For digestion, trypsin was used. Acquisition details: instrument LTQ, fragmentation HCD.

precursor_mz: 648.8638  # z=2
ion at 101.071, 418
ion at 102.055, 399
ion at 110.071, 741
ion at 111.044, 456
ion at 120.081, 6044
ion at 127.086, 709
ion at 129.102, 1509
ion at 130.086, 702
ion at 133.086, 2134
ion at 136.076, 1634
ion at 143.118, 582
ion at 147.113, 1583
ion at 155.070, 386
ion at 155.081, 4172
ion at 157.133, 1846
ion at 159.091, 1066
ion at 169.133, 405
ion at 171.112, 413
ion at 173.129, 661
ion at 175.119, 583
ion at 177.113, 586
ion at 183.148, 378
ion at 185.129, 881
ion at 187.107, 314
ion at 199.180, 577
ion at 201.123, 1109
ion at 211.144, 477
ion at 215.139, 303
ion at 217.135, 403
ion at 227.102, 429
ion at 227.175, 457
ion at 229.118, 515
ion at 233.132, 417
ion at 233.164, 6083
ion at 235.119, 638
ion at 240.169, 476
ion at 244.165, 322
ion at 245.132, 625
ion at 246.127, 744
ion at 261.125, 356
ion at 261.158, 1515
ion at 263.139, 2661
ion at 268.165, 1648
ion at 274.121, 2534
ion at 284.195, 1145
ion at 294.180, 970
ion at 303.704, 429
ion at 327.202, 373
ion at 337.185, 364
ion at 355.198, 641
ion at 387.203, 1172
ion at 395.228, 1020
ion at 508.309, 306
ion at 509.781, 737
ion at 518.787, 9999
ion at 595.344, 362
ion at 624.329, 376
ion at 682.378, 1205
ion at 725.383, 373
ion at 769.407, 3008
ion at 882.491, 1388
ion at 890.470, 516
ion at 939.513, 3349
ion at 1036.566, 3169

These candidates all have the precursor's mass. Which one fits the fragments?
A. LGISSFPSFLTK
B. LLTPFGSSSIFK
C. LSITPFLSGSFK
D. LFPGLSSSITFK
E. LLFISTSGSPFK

The answer is LFPGLSSSITFK, option D.

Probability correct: 0.99
Labelled peaks:
y10^2 518.79
a2 233.16
imm. F 120.08
internal PG 155.08
y9 939.51
y10 1036.57
y7 769.41
internal PGL 268.17
y1 147.11
b2 261.16
y1-18 129.10
y8 882.49
y6 682.38
internal LS 201.12
y3 395.23
y2 294.18
y10-18^2 509.78
internal PG-28 127.09
y1-17 130.09
internal LS-28 173.13
internal PGLS 355.20
internal GL-28 143.12
internal GL 171.11
y5 595.34
y4 508.31
internal IT 215.14